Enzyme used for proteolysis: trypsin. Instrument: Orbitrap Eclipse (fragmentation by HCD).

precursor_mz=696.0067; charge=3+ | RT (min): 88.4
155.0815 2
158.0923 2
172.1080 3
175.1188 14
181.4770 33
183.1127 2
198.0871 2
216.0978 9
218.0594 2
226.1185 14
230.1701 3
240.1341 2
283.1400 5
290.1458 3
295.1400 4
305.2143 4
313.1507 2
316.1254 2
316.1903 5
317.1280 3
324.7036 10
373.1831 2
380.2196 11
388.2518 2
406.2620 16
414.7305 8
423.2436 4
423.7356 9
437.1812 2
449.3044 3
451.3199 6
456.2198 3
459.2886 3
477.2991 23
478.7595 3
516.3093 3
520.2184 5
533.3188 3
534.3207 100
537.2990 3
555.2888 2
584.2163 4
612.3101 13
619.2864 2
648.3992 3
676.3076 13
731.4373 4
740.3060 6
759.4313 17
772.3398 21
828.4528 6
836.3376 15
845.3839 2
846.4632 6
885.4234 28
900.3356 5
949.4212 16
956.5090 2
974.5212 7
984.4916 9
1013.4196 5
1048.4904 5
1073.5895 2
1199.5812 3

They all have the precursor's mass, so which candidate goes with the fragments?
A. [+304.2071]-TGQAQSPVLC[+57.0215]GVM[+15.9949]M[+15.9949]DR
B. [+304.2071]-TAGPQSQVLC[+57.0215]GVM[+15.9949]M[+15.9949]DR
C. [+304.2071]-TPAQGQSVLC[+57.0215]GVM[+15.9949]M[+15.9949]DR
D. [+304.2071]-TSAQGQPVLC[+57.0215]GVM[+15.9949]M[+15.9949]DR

B, sequence [+304.2071]-TAGPQSQVLC[+57.0215]GVM[+15.9949]M[+15.9949]DR. Ion matches (b and y): 10 for A, 14 for B, 11 for C and 10 for D.

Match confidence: 99%
Assignments:
534.3207	b3
477.2991	b2
759.4313	b5
406.2620	b1
949.4212	y8-CH4SO
836.3376	y7-CH4SO
175.1188	y1
226.1185	int PQ
676.3076	y6-CH4SO
216.0978	int QS
974.5212	b7
828.4528	b6-H2O
740.3060	y6
846.4632	b6
520.2184	y4-CH4SO
1048.4904	y9-CH4SO
283.1400	int GPQ
900.3356	y7
1013.4196	y8
731.4373	a5
305.2143	whole tag
295.1400	int PQS-H2O
584.2163	y4
290.1458	y2
317.1280	int C[+57.0215]GV
459.2886	b2-H2O
516.3093	b3-H2O
449.3044	a2
619.2864	y5-CH4SO
313.1507	int PQS
1073.5895	b8
373.1831	y3-CH4SO
155.0815	int GP
218.0594	int C[+57.0215]G
437.1812	y3
198.0871	int QS-H2O
956.5090	b7-H2O
158.0923	y1-NH3